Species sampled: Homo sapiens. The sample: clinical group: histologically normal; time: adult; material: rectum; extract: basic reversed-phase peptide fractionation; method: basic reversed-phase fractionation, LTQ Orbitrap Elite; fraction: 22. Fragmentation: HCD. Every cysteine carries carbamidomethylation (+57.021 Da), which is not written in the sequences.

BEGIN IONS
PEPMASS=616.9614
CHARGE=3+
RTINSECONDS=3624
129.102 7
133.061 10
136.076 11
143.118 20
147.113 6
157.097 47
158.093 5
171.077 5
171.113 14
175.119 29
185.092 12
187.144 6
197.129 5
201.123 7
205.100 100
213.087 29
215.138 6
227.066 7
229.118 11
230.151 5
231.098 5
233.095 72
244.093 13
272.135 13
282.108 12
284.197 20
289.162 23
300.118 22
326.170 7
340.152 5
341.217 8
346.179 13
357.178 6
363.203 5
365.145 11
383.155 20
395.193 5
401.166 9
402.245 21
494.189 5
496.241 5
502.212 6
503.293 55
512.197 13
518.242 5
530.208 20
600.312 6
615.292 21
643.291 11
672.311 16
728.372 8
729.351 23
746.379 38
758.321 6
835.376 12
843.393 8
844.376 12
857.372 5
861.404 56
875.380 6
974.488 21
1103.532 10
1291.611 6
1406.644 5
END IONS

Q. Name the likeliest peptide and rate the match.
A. TMLPDSTEIDQDTINR [0.99]

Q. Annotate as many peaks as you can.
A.
y(1)	175.119
y(2)	289.162
y(3)	402.245
y(4)	503.293
y(6)	746.379
y(7)	861.404
y(8)	974.488
y(9)	1103.532
y(11)	1291.611
y(12)	1406.644
b(2)	233.095
b(3)	346.179
b(8)	875.380
y(1)-NH3	158.093
y(2)-NH3	272.135
y(5)-H2O	600.312
y(6)-H2O	728.372
y(6)-NH3	729.351
y(7)-H2O	843.393
y(7)-NH3	844.376
b(8)-H2O	857.372
a(2)	205.100
PD-CO internal	185.092
TI-CO internal	187.144
TI-H2O internal	197.129
ID-CO internal	201.123
PD internal	213.087
TI internal	215.138
ID internal	229.118
TE internal	231.098
DQ internal	244.093
PDS-H2O internal	282.108
PDS internal	300.118
LPD internal	326.170
IDQ internal	357.178
PDST internal	401.166
PDSTE internal	530.208
PDSTEI internal	643.291

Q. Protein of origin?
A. Collagen alpha-2(VI) chain (COL6A2, P12110), residues 218 to 233.

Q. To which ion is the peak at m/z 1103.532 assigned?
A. m/z 1103.532, ion y(9), the last 9 residues (EIDQDTINR), charge 1+.

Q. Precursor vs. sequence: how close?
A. Error +2.8 ppm vs. calculated m/z 616.9596.

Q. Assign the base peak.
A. At m/z 205.100 the ion is a(2), which denotes the first 2 residues (TM), charge 1+, minus CO.